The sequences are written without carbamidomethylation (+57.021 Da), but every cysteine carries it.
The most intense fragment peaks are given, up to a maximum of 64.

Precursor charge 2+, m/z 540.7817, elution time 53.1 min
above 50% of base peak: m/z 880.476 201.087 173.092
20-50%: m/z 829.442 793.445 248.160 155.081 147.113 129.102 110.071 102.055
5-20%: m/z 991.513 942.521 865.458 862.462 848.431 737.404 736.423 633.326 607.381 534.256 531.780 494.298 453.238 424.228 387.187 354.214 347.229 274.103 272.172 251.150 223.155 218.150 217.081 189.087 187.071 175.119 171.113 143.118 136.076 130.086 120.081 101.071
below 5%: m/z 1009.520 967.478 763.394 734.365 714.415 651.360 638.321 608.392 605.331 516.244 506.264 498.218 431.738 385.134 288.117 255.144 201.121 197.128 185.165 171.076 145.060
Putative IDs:
1. AESGELFVTK, probability 99%
Calculated mass: 1079.5499 Da
Precursor error: -1.0 ppm
Explained intensity: 64%
Backbone bonds with an ion: 9 of 9
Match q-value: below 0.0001
Precursor neutral mass: 1079.549 Da
Order taken from the database: none
Peaks accounted for: immonium E = 102.06, immonium F = 120.08, y1-H2O = 129.10, y1-NH3 = 130.09, internal-SG = 145.06, y1 = 147.11, a2 = 173.09, internal-GE = 187.07, internal-ES-CO = 189.09, b2 = 201.09, internal-ES = 217.08, y2 = 248.16, internal-ESG = 274.10, b3 = 288.12, y3 = 347.23, internal-SGEL = 387.19, y8-H2O++ = 431.74, y4 = 494.30, parent-H2O++ = 531.78, y5 = 607.38, y6 = 736.42, y7 = 793.45, y8-H2O = 862.46, y8 = 880.48, y9-H2O = 991.51, y9 = 1009.52

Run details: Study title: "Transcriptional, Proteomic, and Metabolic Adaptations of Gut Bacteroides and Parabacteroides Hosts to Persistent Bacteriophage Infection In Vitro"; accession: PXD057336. Digestion was done with trypsin. Instrument: Orbitrap Exploris 480, HCD.